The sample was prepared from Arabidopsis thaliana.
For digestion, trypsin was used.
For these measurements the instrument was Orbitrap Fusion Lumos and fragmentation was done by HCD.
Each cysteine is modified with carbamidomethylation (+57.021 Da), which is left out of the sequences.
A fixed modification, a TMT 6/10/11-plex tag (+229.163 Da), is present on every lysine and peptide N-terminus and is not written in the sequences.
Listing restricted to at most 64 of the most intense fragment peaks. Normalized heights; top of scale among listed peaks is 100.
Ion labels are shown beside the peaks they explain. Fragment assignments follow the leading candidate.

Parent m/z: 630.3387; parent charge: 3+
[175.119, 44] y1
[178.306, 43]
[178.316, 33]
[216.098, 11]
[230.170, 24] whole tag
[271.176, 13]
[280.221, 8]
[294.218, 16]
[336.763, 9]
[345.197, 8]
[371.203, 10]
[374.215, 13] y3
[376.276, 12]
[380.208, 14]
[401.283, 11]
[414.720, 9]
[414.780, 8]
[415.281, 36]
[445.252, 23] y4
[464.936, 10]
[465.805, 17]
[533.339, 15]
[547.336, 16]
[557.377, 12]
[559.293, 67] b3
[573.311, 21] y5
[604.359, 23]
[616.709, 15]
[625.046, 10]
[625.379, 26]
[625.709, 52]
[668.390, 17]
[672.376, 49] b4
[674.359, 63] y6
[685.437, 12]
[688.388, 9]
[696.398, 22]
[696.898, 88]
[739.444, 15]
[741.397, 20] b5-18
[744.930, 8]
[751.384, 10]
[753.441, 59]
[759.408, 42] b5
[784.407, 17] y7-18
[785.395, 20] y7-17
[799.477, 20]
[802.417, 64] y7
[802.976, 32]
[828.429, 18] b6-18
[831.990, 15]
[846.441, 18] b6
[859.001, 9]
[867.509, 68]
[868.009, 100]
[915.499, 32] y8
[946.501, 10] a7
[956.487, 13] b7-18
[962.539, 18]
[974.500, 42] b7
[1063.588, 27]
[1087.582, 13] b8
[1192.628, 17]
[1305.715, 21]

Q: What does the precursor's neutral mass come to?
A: The neutral mass is 1887.994 Da, from (m/z − 1.00728) × 3.

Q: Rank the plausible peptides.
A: VDDLSSQLQTQAAQR, secure, 99%

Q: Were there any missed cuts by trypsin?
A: No site was missed.

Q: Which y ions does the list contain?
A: y1, y3, y4, y5, y6, y7 and y8.

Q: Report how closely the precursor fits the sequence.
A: Calculation gives m/z 630.3357, hence an error of +4.7 ppm.

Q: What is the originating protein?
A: Nascent polypeptide-associated complex subunit alpha-like protein 5 (At1g33040, Q8LGC6), residues 120 to 134; it is shared, with other genes numbering 3.